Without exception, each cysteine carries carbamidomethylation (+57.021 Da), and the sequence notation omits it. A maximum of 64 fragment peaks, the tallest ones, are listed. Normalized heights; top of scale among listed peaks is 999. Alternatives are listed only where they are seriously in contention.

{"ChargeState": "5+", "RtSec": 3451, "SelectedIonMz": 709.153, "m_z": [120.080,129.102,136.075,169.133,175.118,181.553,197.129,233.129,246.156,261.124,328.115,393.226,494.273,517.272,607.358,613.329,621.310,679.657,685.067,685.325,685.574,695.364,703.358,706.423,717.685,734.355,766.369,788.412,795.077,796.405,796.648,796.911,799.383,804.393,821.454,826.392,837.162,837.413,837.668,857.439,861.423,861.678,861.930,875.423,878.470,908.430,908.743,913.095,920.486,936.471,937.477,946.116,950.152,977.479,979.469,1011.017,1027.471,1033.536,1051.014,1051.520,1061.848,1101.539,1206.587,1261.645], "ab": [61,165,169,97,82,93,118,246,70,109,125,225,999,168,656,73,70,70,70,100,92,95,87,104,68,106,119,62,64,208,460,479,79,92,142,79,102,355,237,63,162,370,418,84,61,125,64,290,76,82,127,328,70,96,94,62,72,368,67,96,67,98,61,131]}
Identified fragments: y1 +R 175.118; y2 +A 246.156; y3 +F 393.226; y4 +T 494.273; y5 +I 607.358; y6 +V 706.423; y7 +D 821.454; y8 +D 936.471; y9 +P 1033.536; y9(2+) 517.272; y11 +DL 1261.645; y12(2+) +K 695.364; y18(2+) 977.479; y19(2+) +F 1051.014; y20(2+) +T 1101.539; b2 +VP 197.129; b22(3+) 799.383; b26(3+) 946.116; a2 169.133; internal PY-28 233.129; internal PY 261.124; internal PDD 328.115; Imm-F 120.080; Imm-Y 136.075; y19(2+) isotope 1051.520
Proposed sequence: VPYPRPGTCPSKTFGGFDSTKDLPDDVITFAR, probability 99%
Formula: C159H241N41O49S; Calculated mass: 3540.7348 Da; Share of listed intensity explained: 47%; Bonds covered: 16 of 31; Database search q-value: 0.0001; Source protein: Semaphorin-3A (SEMA3A, Q14563); Position in protein: 373-404; Organism: Homo sapiens; Order not fixed by the main ion series: V1-P2, Y3-K12, G15-T20

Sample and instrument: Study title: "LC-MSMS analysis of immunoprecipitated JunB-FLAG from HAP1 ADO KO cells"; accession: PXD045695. Organism of origin: Homo sapiens. The study asks whether N-terminal cysteine proteins are acetylated by NatA or oxidised by the oxygen-sensing enzyme ADO. Here, FLAG-tagged JunB was immunoprecipitated from ADO knockout HAP1 cells treated with control siRNA or siRNA against NAA10 or NAA20, with two biological replicates each. The JunB N-terminal acetylation status was then determined by LC-MS/MS. The sample: strain: HAP1; material: cells; genotype: ADO knockout, transfected with JUNB-FLAG plasmid; health: chronic myelogenous leukemia derived cell line; treatment: non-targeting control siRNA; dose: 25 nM siRNA; medium: IMDM; extract: JUNB-FLAG immunoprecipitation (Flag-Trap), Arg-C digest. Spectra were acquired by HCD fragmentation; the instrument was Orbitrap Eclipse.